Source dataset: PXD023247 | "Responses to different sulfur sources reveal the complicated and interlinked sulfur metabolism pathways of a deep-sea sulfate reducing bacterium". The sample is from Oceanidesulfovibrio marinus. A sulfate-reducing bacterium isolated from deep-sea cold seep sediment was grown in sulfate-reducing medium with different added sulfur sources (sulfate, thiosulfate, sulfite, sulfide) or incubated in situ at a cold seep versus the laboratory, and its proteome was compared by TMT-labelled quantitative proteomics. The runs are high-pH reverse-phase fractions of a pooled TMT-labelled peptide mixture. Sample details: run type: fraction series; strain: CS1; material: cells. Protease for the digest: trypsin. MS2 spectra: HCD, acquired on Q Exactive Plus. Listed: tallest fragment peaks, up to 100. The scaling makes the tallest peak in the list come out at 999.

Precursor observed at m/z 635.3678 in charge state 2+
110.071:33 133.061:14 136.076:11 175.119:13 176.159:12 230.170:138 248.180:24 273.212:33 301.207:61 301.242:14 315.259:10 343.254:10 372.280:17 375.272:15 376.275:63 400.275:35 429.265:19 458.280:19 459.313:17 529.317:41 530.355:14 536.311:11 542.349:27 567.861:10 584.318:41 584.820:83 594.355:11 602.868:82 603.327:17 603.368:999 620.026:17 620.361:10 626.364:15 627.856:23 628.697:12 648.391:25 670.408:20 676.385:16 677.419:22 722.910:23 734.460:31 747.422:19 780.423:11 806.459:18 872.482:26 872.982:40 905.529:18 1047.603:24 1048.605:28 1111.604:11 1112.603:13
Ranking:
#1 [TMT6plex]-AVEFAM[Oxidation]K[TMT6plex] (90%)
Modifications: a TMT 6/10/11-plex tag on the N-terminus, oxidation on M6 and a TMT 6/10/11-plex tag on K7; Molecular formula: C52[13C]8H98N10[15N]2O15S; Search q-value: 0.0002; Source protein: Aspartyl/glutamyl-tRNA(Asn/Gln) amidotransferase subunit B (gatB, A0A6P1ZJX9); Species: Oceanidesulfovibrio marinus; Stretches of unproven order: none
Identified fragments:
ion	m/z
intact tag	230.170
a1	273.212
b1	301.207
a2	372.280
y1	376.275
b2	400.275
y2-CH4SO	459.313
b3	529.317
prec-CH4SO++	603.368
prec-H2O++	626.364
a4	648.391
b4	676.385
y4-CH4SO	677.419
b5	747.422
y5-CH4SO	806.459
y6-CH4SO	905.529